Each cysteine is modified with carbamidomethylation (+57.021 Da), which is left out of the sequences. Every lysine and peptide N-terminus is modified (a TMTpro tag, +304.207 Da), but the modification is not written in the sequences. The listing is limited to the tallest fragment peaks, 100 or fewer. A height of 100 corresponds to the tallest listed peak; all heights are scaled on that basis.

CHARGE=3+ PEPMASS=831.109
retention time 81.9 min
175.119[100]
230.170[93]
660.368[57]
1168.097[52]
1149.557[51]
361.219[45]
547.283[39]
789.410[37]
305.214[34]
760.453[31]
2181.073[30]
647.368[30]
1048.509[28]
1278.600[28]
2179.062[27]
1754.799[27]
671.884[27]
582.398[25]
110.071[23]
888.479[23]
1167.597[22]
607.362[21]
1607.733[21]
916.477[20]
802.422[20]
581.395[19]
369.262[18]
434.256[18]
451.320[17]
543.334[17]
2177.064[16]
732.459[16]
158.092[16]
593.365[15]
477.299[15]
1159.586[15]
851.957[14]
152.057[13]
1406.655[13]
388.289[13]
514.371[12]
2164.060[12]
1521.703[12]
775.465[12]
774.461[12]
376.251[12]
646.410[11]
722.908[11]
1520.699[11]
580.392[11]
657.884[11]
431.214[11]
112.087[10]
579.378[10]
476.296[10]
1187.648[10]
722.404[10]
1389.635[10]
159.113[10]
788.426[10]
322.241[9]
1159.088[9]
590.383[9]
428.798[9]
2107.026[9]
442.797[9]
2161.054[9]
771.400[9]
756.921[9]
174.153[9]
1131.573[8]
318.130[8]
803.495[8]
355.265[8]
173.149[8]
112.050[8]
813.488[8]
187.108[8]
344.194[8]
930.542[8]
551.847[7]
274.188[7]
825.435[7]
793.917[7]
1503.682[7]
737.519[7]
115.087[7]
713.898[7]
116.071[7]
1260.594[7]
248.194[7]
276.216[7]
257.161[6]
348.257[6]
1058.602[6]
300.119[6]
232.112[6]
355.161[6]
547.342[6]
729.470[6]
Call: KFSNQETCVEIGESVR
Estimated confidence: 0.99
Runners-up: n/a
Intensity explained: 49% | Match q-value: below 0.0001 | Protein match: Ribose-phosphate pyrophosphokinase 1 (PRPS1, P60891) | Residues: 34-49 | Organism: Homo sapiens | Order not shown by the fragments: G12-E13
Fragment ions:
m/z 112.087: immonium R-NH3
m/z 158.092: y1-NH3+
m/z 159.113: SV-CO internal
m/z 175.119: y1+
m/z 187.108: SV internal
m/z 257.161: y2-NH3+
m/z 274.188: y2+
m/z 305.214: whole tag
m/z 344.194: y3-NH3+
m/z 361.219: y3+
m/z 369.262: b1++
m/z 442.797: b2++
m/z 543.334: b4++
m/z 547.283: y5+
m/z 607.362: b5++
m/z 660.368: y6+
m/z 671.884: b6++
m/z 713.898: b7-NH3++
m/z 722.404: b7++
m/z 722.908: b7++ isotope
m/z 737.519: b1+
m/z 771.400: y7-H2O+
m/z 789.410: y7+
m/z 793.917: b8-NH3++
m/z 802.422: b8++
m/z 825.435: precursor-NH3+++
m/z 851.957: b9++
m/z 888.479: y8+
m/z 916.477: b10++
m/z 1048.509: y9+
m/z 1149.557: y10+
m/z 1260.594: y11-H2O+
m/z 1278.600: y11+
m/z 1389.635: y12-NH3+
m/z 1406.655: y12+
m/z 1503.682: y13-NH3+
m/z 1520.699: y13+
m/z 1521.703: y13+ isotope
m/z 1607.733: y14+
m/z 1754.799: y15+

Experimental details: Organism of origin: Homo sapiens. The protease used was trypsin. Note that the data were acquired on Orbitrap Exploris 480 with HCD fragmentation.